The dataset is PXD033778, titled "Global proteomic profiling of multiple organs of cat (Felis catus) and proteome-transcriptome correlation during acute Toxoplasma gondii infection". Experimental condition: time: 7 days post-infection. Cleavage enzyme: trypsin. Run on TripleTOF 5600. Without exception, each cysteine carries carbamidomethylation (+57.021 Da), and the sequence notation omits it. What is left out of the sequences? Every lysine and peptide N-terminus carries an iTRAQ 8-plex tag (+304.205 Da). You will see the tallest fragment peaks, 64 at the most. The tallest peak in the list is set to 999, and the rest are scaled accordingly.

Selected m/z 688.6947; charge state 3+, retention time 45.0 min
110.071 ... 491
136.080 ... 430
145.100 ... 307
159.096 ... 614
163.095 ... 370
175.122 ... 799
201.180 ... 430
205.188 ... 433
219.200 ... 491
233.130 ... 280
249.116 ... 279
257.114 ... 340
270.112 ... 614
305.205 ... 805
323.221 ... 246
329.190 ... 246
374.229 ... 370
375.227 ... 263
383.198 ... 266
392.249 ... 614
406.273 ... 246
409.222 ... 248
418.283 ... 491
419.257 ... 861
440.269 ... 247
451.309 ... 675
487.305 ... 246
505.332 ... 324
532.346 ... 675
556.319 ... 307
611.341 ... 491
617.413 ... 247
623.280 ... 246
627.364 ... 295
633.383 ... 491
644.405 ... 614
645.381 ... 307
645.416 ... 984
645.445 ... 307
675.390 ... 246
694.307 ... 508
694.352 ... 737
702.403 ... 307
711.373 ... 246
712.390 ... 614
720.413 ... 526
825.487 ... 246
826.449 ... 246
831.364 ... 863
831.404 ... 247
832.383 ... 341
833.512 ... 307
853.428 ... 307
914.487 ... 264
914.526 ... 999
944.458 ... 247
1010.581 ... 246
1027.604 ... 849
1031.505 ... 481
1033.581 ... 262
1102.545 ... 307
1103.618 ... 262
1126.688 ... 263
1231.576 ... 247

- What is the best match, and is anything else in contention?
  SLQSLEASLHAMESTR (99%)

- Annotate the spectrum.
  110.07: immonium H, 175.12: y1, 392.25: b1, 409.22: int. ASLH, 505.33: b2, 623.28: y5, 633.38: b3, 694.31: y6, 702.40: b4-18, 712.39: b11-18^2+, 720.41: b4, 831.36: y7, 833.51: b5, 944.46: y8, 1031.51: y9, 1033.58: b7, 1102.55: y10, 1231.58: y11

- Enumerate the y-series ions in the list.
  y1, y5, y6, y7, y8, y9, y10 and y11.

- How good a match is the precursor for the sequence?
  The computed m/z is 688.6947; the error is therefore -0.1 ppm.